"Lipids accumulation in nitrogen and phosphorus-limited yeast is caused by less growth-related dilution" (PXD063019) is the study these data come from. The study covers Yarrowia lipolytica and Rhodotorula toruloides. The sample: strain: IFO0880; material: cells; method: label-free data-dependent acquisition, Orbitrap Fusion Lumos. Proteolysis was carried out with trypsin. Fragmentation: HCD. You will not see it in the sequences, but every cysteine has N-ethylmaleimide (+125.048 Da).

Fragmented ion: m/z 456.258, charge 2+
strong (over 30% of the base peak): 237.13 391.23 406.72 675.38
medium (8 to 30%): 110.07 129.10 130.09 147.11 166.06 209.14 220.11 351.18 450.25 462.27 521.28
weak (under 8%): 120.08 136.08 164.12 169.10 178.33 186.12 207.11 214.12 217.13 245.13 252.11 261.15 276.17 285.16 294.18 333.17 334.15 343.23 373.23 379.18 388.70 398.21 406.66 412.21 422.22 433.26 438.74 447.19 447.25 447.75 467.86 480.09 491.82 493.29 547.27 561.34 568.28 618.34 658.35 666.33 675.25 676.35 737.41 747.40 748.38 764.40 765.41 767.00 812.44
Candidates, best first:
#1 VHNVAPFK	99%
Modifications: none; Calculated mass: 910.5025 Da; Explained intensity: 82%; Residues whose order the peaks leave open: none
Labelled peaks: 406.72 y7 2+; 675.38 y6; 237.13 b2; 391.23 y3; 147.11 y1; 521.28 b5; 462.27 y4; 351.18 b3; 110.07 immonium H; 129.10 y1-H2O; 209.14 a2; 130.09 y1-NH3; 450.25 b4; 561.34 y5; 422.22 int(HNVA); 294.18 y2; 252.11 int(HN); 765.41 b7; 812.44 y7; 658.35 y6-NH3; 217.13 int(PF-CO); 285.16 int(NVA); 245.13 int(PF); 373.23 y3-H2O; 447.25 precursor-H2O 2+; 747.40 b7-H2O; 214.12 int(NV); 447.75 precursor-NH3 2+; 398.21 y7-NH3 2+; 333.17 b3-H2O; 748.38 b7-NH3; 493.29 a5; 276.17 y2-H2O; 737.41 a7; 618.34 b6; 186.12 int(NV-CO); 334.15 b3-NH3; 261.15 b5 2+; 169.10 int(AP); 120.08 immonium F